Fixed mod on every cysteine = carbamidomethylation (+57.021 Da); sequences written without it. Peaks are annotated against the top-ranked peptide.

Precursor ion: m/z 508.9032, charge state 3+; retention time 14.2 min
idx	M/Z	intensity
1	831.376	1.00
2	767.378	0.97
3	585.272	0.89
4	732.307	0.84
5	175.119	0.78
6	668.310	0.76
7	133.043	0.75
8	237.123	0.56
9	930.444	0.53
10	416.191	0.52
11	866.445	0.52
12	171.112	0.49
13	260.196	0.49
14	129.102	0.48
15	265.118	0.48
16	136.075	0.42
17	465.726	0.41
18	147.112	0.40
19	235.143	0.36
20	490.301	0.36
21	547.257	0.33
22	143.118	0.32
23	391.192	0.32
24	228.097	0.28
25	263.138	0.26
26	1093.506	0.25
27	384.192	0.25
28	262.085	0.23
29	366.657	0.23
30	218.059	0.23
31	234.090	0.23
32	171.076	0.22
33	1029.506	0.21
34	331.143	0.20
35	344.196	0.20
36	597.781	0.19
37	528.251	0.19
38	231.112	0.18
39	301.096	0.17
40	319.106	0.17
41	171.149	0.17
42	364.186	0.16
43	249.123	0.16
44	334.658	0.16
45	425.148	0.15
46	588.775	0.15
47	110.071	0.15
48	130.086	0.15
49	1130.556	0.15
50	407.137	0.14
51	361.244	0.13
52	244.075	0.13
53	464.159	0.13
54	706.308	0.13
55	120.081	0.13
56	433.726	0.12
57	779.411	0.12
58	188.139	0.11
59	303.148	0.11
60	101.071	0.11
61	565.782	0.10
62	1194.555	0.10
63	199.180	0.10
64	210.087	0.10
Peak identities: {"175.119": "y1+", "391.192": "y3+", "528.251": "y4+", "585.272": "y5+", "732.307": "y6+", "366.657": "y6++", "831.376": "y7+", "416.191": "y7++", "930.444": "y8+", "465.726": "y8++", "1093.506": "y9+", "547.257": "y9++", "1194.555": "y10+", "597.781": "y10++", "706.308": "y12++", "171.112": "b2+", "331.143": "b3+", "668.310": "y6-CH4SO+", "334.658": "y6-CH4SO++", "767.378": "y7-CH4SO+", "384.192": "y7-CH4SO++", "866.445": "y8-CH4SO+", "433.726": "y8-CH4SO++", "1029.506": "y9-CH4SO+", "1130.556": "y10-CH4SO+", "565.782": "y10-CH4SO++", "588.775": "y10-H2O++", "143.118": "a2+", "303.148": "a3+", "218.059": "internal GC", "234.090": "internal CT-CO", "235.143": "internal YV-CO", "237.123": "internal TY-CO", "244.075": "internal CT-H2O", "262.085": "internal CT", "263.138": "internal YV", "265.118": "internal TY", "301.096": "internal GCT-H2O", "319.106": "internal GCT", "364.186": "internal TYV", "407.137": "internal CTY-H2O", "425.148": "internal CTY", "110.071": "H immonium", "133.043": "C(cam) immonium", "136.075": "Y immonium"}
Match: LGCTYVVM(ox)GHSER
Confidence: 99%
Close rivals: none in contention
Theoretical neutral mass: 1523.6861 Da; Mass error: +1.1 ppm; Backbone bonds with an ion: 11 of 12; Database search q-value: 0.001; Observed mass: 1523.688 Da

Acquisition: Digestion enzyme: trypsin.